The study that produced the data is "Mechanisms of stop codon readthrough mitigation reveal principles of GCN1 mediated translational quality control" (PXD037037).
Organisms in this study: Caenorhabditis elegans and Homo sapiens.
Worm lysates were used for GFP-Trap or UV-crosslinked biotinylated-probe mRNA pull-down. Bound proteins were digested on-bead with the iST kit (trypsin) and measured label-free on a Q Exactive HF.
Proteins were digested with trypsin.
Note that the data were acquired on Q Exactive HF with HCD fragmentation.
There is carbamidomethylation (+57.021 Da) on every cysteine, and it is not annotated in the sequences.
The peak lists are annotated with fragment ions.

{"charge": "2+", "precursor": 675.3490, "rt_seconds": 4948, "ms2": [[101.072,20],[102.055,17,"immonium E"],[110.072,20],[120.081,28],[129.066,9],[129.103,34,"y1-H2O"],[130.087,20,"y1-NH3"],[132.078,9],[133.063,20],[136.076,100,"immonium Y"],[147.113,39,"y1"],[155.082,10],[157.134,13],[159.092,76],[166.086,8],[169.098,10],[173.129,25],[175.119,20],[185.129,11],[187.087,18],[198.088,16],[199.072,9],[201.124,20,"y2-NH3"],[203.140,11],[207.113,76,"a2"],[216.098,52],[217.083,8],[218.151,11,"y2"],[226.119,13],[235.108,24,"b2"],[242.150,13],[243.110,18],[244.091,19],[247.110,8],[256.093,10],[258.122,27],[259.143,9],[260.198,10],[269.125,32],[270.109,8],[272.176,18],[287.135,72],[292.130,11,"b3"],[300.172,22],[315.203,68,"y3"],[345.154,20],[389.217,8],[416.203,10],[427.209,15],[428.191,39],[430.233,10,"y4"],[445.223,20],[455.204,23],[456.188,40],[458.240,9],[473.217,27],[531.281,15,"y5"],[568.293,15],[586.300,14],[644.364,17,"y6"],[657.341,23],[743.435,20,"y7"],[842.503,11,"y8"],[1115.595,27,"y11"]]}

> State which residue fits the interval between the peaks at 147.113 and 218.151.
The gap amounts to 71.038; the matching residue is alanine (A) at residue mass 71.037.

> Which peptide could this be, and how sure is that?
AYGSEVVLTDPAK (probable, 90%)